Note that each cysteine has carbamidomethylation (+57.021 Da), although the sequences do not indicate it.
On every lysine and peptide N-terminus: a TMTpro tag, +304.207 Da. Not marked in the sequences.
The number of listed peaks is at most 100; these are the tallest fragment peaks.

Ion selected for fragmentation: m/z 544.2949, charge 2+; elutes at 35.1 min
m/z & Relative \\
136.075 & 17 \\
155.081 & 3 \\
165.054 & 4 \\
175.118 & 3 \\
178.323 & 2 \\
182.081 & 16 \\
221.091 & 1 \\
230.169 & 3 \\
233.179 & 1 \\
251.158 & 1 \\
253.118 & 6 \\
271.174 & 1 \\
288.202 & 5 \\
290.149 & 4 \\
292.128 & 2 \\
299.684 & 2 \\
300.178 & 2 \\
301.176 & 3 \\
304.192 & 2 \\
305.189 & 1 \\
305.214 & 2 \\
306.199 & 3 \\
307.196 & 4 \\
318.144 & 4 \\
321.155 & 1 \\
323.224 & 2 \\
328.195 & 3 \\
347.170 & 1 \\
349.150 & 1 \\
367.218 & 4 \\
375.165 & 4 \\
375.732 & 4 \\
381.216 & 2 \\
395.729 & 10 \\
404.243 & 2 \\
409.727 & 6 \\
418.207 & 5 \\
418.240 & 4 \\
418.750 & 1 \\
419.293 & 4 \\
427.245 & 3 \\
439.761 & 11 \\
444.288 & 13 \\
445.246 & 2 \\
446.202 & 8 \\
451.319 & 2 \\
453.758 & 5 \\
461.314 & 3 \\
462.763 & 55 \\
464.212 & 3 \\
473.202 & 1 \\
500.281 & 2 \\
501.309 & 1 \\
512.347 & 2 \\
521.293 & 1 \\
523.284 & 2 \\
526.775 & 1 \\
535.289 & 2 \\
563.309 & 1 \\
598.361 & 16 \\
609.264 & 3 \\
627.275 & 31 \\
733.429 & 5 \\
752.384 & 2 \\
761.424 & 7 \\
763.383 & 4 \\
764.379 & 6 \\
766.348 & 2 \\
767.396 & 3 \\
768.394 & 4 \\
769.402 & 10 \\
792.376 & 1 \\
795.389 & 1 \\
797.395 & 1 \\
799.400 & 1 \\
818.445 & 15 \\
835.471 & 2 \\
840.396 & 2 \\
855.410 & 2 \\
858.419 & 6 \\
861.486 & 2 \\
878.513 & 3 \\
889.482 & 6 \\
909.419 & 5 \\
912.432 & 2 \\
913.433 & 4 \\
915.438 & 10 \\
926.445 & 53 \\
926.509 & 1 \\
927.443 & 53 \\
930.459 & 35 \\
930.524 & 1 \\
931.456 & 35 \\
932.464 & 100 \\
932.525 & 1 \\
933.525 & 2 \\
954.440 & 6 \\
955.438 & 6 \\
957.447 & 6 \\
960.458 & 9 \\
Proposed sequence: RPGYGAY - 80%
Measured neutral mass: 1086.575 Da
Assigned peaks: 182.081 [y1]; 253.118 [y2]; 473.202 [y4]; 627.275 [y6]; 461.314 [b1]; 835.471 [b5]; 418.240 [b5^2]; 453.758 [b6^2]; 292.128 [y3-H2O]; 598.361 [b3-NH3]; 761.424 [b4-NH3]; 381.216 [b4-NH3^2]; 818.445 [b5-NH3]; 409.727 [b5-NH3^2]; 889.482 [b6-NH3]; 445.246 [b6-NH3^2]; 535.289 [prec-H2O^2]; 136.075 [immonium Y]; 305.214 [tag ion]

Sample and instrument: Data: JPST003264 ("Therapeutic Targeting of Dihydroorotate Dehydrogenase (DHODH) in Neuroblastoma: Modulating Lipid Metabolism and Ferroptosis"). The sample material stems from Homo sapiens. The study tests whether the multi-kinase inhibitor Regorafenib acts through DHODH inhibition in neuroblastoma. Proteomes of SK-N-BE(2)C cells treated with Regorafenib or DMSO were compared with DHODH shRNA knockdown and LacZ control cells, three biological replicates each. All samples were multiplexed in one TMTpro 18-plex set and fractionated. Experimental condition: strain: SK-N-BE(2)C; material: cells; medium: DMEM with 10% fetal bovine serum; mixed conditions: Regorafenib vs DMSO vehicle, DHODH shRNA knockdown vs LacZ control; fraction: fraction 7. Digestion protease: trypsin. Spectra were recorded on Orbitrap Fusion Lumos using HCD fragmentation.